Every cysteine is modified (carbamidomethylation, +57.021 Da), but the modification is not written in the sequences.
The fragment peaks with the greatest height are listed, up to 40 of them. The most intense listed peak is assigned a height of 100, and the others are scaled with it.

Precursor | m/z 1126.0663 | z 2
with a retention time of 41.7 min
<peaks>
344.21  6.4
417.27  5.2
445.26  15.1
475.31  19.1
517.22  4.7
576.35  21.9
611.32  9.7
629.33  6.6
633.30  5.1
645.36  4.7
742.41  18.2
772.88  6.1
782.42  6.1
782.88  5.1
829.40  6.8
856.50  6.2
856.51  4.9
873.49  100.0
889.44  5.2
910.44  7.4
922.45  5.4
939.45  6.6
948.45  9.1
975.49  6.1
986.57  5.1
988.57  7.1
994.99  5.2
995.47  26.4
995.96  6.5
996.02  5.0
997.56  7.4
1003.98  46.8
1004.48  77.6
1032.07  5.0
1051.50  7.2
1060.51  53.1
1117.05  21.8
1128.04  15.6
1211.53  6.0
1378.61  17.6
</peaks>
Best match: TSIGEDYDERVLPSITTEIL
Certainty: strong, 90%
Calculated monoisotopic mass: 2250.1267 Da | Explained intensity: 67% | Backbone bonds with an ion: 7 of 19 | Protein match: Prohibitin 1 (PHB1, P35232) | Measured neutral mass: 2250.118 Da
Assigned peaks:
633.30: b(11)²⁺
772.88: b(14)-H2O²⁺
829.40: b(15)-H2O²⁺
873.49: y(8)
939.45: b(17)²⁺
975.49: y(17)²⁺
986.57: y(9)
994.99: b(18)-H2O²⁺
995.47: b(18)-NH3²⁺
995.96: b(18)-NH3²⁺ isotope
1003.98: b(18)²⁺
1004.48: b(18)²⁺ isotope
1032.07: y(18)²⁺
1051.50: b(19)-H2O²⁺
1060.51: b(19)²⁺
1117.05: precursor-H2O²⁺
1378.61: b(12)

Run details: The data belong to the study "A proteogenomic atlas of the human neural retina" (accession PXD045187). The sample was taken from Homo sapiens. Proteogenomic atlas of the healthy human neural retina, combining long-read RNA sequencing, whole-genome sequencing and shotgun proteomics to find novel transcript and protein isoforms. Neural retina from three donors without visual impairment was digested with several proteases to maximise coverage and searched against a custom database of predicted novel open reading frames. Retina homogenised, reduced/alkylated, in-solution digestion with trypsin, chymotrypsin or LysC+AspN; Evosep One C18 (30 samples/day), timsTOF Pro 2, positive mode dda-PASEF. The sample: material: neural retina; clinical group: healthy (no visual impairment). Protein digestion was performed with chymotrypsin. The instrument in this experiment was timsTOF Pro 2.